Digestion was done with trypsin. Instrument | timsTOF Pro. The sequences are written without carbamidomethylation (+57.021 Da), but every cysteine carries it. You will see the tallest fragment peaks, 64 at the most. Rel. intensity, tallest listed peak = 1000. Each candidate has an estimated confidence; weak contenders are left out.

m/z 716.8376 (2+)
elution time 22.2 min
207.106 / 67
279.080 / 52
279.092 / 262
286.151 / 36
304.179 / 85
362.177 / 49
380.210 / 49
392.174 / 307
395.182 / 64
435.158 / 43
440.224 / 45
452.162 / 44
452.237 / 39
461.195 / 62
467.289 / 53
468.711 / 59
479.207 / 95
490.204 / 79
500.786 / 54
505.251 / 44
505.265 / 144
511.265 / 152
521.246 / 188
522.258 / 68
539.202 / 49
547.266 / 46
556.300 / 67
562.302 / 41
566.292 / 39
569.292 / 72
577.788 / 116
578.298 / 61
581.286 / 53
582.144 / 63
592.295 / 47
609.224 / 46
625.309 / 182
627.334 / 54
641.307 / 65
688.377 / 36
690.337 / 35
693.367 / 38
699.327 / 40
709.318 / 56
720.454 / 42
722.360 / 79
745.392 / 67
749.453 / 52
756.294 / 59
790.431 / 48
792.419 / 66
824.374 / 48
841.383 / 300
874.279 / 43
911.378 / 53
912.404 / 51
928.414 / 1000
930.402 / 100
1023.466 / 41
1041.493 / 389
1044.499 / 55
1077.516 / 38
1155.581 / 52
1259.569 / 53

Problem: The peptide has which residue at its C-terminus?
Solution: Arginine (R)

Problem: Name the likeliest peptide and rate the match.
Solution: YDILSSENAHQR
Confidence in the match: 0.99

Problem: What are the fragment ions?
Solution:
- b2, 279.092
- y2-NH3, 286.151
- b3, 392.174
- y3, 440.224
- b4, 505.265
- y4, 511.265
- y9 2+, 521.246
- y10-NH3 2+, 569.292
- y10 2+, 577.788
- b5, 592.295
- y5, 625.309
- y7-NH3, 824.374
- y7, 841.383
- y8-NH3, 911.378
- y8, 928.414
- y9-H2O, 1023.466
- y9, 1041.493

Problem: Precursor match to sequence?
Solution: The calculated value is m/z 716.8444, and the resulting error is -9.5 ppm.